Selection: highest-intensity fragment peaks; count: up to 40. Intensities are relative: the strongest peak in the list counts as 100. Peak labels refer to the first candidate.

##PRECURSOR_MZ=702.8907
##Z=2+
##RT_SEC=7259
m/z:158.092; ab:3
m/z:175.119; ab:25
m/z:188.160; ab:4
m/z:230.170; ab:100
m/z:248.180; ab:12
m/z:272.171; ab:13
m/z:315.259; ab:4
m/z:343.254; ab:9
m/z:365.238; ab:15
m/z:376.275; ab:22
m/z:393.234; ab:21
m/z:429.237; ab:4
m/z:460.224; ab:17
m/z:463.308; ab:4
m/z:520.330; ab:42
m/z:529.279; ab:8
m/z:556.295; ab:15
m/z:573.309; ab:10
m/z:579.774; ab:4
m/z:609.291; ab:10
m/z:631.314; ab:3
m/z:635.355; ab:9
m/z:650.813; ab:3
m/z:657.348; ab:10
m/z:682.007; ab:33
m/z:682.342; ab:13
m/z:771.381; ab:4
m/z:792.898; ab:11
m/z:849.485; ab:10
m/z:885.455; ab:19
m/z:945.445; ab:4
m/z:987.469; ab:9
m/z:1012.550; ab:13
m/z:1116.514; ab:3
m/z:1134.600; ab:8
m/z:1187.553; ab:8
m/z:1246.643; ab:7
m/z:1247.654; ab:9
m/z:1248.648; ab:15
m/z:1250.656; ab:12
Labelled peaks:
376.275	y1
463.308	y2
520.330	y3
635.355	y4
849.485	y6
1012.550	y7
393.234	b1
556.295	b2
657.348	b3
885.455	b5
365.238	a1
230.170	cleaved tag
Interpretation: [+229.1629]-YYTLN[+0.9840]GSK[+229.1629] (0.99)
Mods: a TMT 6/10/11-plex tag on the N-terminus, deamidation on N5 and a TMT 6/10/11-plex tag on K8; Chemical formula: C59[13C]8H103N11[15N]2O19; Calculated monoisotopic mass: 1403.7702 Da; Mass error: -2.4 ppm; Share of listed intensity explained: 51%; Backbone bonds with an ion: 7 of 7; Protein: Very long-chain specific acyl-CoA dehydrogenase, mitochondrial (ACADVL, P49748); Location: 240-247; Taxon: Homo sapiens; Observed mass: 1403.767 Da

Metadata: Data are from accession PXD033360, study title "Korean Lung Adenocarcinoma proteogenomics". The sample was obtained from Homo sapiens. Sample conditions: material: lung tissue; clinical group: never-smoker lung adenocarcinoma without EGFR or ALK alteration; extract: tryptic peptides, high-pH reversed-phase fraction, global proteome; fraction: 5. The digesting enzyme was trypsin. Run on Q Exactive, fragmented with HCD.